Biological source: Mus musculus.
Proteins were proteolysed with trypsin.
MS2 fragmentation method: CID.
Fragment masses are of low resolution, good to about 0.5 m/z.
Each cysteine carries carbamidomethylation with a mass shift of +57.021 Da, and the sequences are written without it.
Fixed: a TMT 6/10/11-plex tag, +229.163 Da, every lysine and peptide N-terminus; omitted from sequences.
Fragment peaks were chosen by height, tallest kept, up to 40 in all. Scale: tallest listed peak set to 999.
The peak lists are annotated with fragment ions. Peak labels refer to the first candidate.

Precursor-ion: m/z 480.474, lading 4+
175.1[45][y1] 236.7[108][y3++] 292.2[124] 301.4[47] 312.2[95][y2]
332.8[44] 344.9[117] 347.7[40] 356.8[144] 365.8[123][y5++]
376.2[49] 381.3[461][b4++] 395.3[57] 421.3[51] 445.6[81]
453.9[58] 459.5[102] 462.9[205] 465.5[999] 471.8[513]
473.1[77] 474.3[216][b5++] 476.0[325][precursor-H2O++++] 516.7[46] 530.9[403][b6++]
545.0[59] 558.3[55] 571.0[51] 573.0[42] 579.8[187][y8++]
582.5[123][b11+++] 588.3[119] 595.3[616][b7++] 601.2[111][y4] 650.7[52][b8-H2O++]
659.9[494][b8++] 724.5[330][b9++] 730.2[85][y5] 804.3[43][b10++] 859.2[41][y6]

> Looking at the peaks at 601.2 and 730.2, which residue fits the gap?
That is a gap of 129.0, so it matches glutamate (E) (residue mass 129.0).

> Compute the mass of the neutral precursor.
The calculation (m/z − 1.00728) × 4 returns 1917.867 Da.

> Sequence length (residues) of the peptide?
It contains 12 residues.

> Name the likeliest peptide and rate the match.
MREDWIEEECHR [0.99]

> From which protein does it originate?
Syntabulin (Sybu, Q8BHS8), residues 313 to 324.

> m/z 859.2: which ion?
m/z 859.2 is identified as y6, representing the last 6 residues (EEECHR), charge 1+.

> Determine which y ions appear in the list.
y1, y2, y3, y4, y5, y6 and y8.

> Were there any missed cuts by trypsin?
Missed cleavage count: 1; located after R2.